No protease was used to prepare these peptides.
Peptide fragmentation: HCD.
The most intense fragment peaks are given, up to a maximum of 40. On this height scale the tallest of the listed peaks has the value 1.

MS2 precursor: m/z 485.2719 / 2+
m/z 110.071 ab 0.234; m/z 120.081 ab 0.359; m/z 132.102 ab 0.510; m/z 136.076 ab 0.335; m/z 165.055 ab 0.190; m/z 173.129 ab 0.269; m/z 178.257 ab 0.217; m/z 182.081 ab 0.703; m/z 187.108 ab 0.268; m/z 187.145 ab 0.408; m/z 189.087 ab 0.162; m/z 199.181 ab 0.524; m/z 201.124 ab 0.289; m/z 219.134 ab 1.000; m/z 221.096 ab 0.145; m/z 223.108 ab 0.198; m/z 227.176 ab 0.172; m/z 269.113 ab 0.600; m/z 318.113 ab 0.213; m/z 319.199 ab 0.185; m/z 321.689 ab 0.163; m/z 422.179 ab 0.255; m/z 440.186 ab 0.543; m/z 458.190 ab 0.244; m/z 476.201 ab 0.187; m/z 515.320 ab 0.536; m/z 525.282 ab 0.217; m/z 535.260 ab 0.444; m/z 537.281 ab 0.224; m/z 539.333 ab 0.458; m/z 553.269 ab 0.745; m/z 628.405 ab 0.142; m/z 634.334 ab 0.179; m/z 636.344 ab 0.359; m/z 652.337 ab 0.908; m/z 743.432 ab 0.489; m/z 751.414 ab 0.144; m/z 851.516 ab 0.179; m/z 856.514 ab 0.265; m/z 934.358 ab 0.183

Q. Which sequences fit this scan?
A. HSNTIVVSL (confidence 99%)

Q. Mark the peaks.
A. 132.102 = y1 +L; 219.134 = y2 +S; 440.186 = b4; 553.269 = b5 +I; 652.337 = b6 +V; 751.414 = b7 +V; 201.124 = y2-H2O; 422.179 = b4-H2O; 535.260 = b5-H2O; 634.334 = b6-H2O; 110.071 = imm. H

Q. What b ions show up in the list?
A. b4, b5, b6 and b7.

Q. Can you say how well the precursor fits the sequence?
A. The calculated m/z equals 485.2718; accordingly, the error equals +0.2 ppm.